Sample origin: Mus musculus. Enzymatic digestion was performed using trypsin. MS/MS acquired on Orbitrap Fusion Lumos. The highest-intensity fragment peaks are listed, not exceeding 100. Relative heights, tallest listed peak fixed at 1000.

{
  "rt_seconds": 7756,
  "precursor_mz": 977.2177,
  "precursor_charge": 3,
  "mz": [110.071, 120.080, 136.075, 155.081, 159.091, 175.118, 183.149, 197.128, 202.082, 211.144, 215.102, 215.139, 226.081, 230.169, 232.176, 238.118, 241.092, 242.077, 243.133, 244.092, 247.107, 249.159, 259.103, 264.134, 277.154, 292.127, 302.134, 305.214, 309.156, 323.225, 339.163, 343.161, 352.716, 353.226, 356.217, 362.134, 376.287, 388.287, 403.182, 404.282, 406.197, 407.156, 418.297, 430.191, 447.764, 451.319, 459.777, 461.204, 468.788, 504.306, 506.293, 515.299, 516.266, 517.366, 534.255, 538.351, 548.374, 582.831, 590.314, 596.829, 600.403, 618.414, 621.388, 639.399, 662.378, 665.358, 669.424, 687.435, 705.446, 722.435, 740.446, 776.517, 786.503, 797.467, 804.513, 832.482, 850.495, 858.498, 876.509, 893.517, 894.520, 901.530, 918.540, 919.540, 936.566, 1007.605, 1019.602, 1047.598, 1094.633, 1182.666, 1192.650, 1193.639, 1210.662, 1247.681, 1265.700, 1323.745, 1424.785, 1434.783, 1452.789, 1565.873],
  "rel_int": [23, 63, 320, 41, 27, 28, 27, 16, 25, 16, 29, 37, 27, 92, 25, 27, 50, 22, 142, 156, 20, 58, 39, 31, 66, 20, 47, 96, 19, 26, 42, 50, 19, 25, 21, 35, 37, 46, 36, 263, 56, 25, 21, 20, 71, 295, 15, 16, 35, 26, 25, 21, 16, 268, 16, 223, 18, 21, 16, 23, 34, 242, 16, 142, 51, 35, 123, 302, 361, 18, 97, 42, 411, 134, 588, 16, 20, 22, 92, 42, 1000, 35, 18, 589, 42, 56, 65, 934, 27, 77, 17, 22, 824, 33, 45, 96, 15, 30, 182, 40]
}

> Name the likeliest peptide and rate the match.
[+304.2071]-VLTSVDQYLELVGNSLPGTTSK[+304.2071] (prob. 99%)

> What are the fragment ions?
894.520 y6
1047.598 b7
1210.662 b8
919.540 b6
804.513 b5
786.503 b5-H2O
705.446 b4
136.075 immonium Y
687.435 b4-H2O
451.319 y1
517.366 b2
404.282 b1
618.414 b3
538.351 y2
1452.789 b10
244.092 int(DQ)
243.133 int(LE)
639.399 y3
797.467 y5
740.446 y4
1323.745 b9
305.214 whole tag
876.509 y6-H2O
1182.666 a8
447.764 y6(2+)
277.154 int(YL)
1019.602 a7
249.159 int(YL-CO)
1007.605 y7
406.197 int(YLE)
343.161 int(VDQ)
241.092 int(GNS-H2O)
302.134 int(SVD)
1265.700 y10
776.517 a5
155.081 int(PG)
1565.873 b11
259.103 int(GNS)
376.287 a1
215.139 int(LT)
403.182 int(TSVD)
901.530 b6-H2O
600.403 b3-H2O
1247.681 y10-H2O
264.134 int(QY-CO)
1434.783 b10-H2O
215.102 int(VD)
183.149 int(LP-CO)
1094.633 y8
504.306 y7(2+)
202.082 int(NS)
407.156 int(DQY)
1193.639 b8-NH3
356.217 int(LEL)
430.191 int(SVDQ)
292.127 int(QY)
722.435 y4-H2O
1192.650 b8-H2O
197.128 int(LT-H2O)
211.144 int(LP)
621.388 y3-H2O
534.255 int(QYLE)
1424.785 a10

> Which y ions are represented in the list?
y1, y2, y3, y4, y5, y6, y7, y8 and y10.

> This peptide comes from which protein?
Protein Niban 2 (Niban2, Q8R1F1), residues 124 to 145.

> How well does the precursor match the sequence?
Against the calculated m/z of 977.2174, the error is +0.3 ppm.

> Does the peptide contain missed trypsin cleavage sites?
None were missed.